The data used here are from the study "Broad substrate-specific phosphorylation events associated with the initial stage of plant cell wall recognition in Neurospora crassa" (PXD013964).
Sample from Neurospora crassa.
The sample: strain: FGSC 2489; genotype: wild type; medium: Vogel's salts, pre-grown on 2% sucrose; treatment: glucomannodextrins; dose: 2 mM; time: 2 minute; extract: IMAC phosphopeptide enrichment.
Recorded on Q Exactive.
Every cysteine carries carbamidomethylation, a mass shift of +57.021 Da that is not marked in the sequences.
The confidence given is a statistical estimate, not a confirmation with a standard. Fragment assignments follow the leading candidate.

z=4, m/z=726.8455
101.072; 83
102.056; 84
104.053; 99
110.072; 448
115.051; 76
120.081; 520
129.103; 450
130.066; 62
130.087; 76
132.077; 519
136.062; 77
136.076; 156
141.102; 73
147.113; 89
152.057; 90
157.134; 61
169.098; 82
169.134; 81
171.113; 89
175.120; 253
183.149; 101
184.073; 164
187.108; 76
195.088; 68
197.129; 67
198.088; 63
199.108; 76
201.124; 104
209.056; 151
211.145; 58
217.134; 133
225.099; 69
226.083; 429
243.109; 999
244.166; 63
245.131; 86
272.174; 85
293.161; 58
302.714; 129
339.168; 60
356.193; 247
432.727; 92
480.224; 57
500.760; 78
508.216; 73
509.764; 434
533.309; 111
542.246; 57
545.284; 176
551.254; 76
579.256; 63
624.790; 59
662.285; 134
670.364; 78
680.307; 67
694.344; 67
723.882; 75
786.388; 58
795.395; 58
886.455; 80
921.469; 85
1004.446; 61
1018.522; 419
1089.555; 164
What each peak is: nothing assigned
Top candidate: not identified
Measured neutral mass: 2903.353 Da